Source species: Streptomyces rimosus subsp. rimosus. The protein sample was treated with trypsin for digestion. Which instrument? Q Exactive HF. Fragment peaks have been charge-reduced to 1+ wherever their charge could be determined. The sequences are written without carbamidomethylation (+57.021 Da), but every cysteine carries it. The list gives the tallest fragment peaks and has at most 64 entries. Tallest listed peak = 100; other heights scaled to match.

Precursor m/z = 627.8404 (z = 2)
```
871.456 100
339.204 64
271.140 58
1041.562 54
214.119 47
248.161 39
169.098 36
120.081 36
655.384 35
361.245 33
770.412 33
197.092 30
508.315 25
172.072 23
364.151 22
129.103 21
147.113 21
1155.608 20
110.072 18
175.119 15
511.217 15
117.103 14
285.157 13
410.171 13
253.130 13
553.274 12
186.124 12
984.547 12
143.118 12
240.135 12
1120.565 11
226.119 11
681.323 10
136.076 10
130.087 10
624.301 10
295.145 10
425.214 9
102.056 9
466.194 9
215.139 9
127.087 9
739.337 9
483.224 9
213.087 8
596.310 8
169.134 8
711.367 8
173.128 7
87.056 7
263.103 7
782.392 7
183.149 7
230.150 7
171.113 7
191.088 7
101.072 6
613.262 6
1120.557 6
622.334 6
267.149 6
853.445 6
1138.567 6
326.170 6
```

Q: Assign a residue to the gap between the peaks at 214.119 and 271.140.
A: The residue mass of glycine (G) is 57.021, which matches the gap of 57.021.

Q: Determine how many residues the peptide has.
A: Peptide length = 11 residues.

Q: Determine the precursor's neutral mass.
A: The neutral mass is 1253.666 Da, from (m/z − 1.00728) × 2.

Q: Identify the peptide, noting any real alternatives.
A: VNGLTDFFLTK - 99%

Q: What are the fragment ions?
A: 147.113 (y1), 248.161 (y2), 361.245 (y3), 508.315 (y4), 655.384 (y5), 770.412 (y6), 871.456 (y7), 984.547 (y8), 1041.562 (y9), 1155.608 (y10), 214.119 (b2), 271.140 (b3), 129.103 (y1-H2O), 130.087 (y1-NH3), 230.150 (y2-H2O), 853.445 (y7-H2O), 197.092 (b2-NH3), 253.130 (b3-H2O), 186.124 (a2), 143.118 (internal GL-CO), 171.113 (internal GL), 172.072 (internal NG), 215.139 (internal LT), 263.103 (internal DF), 267.149 (internal FF-CO), 285.157 (internal NGL), 295.145 (internal FF), 364.151 (internal TDF), 410.171 (internal DFF), 511.217 (internal TDFF), 87.056 (imm. N), 120.081 (imm. F)

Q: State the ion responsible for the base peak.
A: m/z 871.456 is y7: the last 7 residues (TDFFLTK), charge 1+.

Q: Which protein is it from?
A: Adenylosuccinate synthetase (purA2, A0ABY3Z3R6), residues 320 to 330.